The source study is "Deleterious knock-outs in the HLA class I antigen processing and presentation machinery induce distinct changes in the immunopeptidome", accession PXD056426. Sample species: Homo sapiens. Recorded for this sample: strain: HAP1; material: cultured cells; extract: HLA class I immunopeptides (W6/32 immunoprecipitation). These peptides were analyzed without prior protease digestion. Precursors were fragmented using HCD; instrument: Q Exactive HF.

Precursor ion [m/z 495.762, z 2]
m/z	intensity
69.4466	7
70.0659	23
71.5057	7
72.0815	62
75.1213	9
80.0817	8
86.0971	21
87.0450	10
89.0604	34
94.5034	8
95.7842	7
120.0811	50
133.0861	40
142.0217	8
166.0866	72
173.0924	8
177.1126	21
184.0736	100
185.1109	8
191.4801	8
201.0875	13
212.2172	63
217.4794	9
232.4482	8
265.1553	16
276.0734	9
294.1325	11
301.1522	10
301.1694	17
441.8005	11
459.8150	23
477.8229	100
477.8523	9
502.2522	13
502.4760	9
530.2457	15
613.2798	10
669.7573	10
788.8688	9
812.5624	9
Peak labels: 166.09 is y1 +F; 265.16 is y2 +V; 201.09 is b2 +AE; 530.25 is b5 +TDL; 173.09 is a2; 502.25 is a5; 70.07 is immonium P; 72.08 is immonium V; 86.10 is immonium L/I; 120.08 is immonium F
Matches:
1) AETDLPVVF | 98%
Modified residues: none
Molecular formula: C46H71N9O15
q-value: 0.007
Protein: Thioredoxin reductase 1, cytoplasmic (TXNRD1, Q16881)
Residues whose order the peaks leave open: A1-E2, T3-L5, P6-V7